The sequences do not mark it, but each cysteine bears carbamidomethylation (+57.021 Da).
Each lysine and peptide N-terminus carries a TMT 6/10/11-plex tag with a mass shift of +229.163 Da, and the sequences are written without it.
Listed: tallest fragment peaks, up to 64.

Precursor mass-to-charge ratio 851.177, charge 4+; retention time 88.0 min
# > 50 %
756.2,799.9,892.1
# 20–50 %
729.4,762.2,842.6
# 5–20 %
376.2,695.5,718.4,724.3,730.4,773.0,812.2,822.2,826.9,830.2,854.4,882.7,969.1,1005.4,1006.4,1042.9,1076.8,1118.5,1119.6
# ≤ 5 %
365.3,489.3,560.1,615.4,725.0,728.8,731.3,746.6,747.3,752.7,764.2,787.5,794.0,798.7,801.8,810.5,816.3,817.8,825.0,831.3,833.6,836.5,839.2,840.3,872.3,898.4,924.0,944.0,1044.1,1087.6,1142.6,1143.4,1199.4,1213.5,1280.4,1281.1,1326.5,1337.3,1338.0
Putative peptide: KHSFEECCTSSSGQSIIYIPQDITR
Probability correct: 99%
Alternative assignments: none in contention
Modifications: only the fixed ones
Theoretical neutral mass: 3400.6797 Da
Intensity explained: 62%
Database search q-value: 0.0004
Protein match: Inositol polyphosphate-4-phosphatase type I A (Inpp4a, Q9EPW0)
Observed mass: 3400.679 Da
Order not fixed by the main ion series: K1-E5, E6-Q14, S15-I16, P20-R25
Annotated peaks: 729.4 is y6, 842.6 is y7, 1005.4 is y8, 1118.5 is y9, 1087.6 is b5, 695.5 is b14^3, 1142.6 is b16^2, 762.2 is b16^3, 799.9 is b17^3, 1337.3 is b19^2, 892.1 is b19^3, 718.4 is b15-18^3, 724.3 is b2 or y12^2, 1042.9 is b14^2 or b23^3, 1076.8 is b24^3 or b15-18^2, 730.4 is y6 isotope, 1006.4 is y8 isotope, 1119.6 is y9 isotope

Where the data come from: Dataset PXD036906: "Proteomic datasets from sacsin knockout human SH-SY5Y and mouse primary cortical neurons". Biological source: Mus musculus. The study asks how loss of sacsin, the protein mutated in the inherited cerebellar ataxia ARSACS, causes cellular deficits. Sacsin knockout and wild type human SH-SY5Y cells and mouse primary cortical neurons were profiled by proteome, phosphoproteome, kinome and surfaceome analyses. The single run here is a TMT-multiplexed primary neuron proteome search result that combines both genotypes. The enzyme used for digestion was trypsin. Fragmentation: CID. Fragment m/z values are accurate only to about 0.5.